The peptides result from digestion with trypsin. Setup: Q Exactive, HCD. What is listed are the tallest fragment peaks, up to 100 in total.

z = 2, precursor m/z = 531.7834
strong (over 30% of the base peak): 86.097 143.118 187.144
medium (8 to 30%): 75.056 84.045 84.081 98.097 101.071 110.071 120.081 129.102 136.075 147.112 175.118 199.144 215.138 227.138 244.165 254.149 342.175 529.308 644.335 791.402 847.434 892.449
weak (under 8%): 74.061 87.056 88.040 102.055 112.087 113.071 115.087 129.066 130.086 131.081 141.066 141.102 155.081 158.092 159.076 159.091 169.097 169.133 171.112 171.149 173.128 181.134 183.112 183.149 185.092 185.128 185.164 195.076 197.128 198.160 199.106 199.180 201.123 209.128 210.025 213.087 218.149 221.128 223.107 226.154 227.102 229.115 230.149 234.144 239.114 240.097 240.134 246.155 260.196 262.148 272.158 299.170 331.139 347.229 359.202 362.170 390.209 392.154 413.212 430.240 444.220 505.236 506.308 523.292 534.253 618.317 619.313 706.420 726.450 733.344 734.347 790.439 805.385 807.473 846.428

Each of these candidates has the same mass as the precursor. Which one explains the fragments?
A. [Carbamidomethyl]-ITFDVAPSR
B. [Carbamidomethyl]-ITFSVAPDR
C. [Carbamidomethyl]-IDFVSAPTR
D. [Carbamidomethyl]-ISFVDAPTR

A
Count the b and y ions that match: 11 for A, 6 for B, 4 for C and 4 for D.

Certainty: 90%
Explained peaks:
| m/z | ion |
|---|---|
| 175.118 | y1 |
| 262.148 | y2 |
| 359.202 | y3 |
| 430.240 | y4 |
| 529.308 | y5 |
| 644.335 | y6 |
| 791.402 | y7 |
| 892.449 | y8 |
| 171.112 | b1 |
| 272.158 | b2 |
| 534.253 | b4 |
| 158.092 | y1-NH3 |
| 342.175 | y3-NH3 |
| 413.212 | y4-NH3 |
| 254.149 | b2-H2O |
| 143.118 | a1 |
| 244.165 | a2 |
| 141.102 | internal-AP-CO |
| 169.097 | internal-AP |
| 185.092 | internal-PS |
| 362.170 | internal-FDV |
| 74.061 | immonium T |
| 86.097 | immonium L/I |
| 88.040 | immonium D |
| 112.087 | immonium R-NH3 |
| 120.081 | immonium F |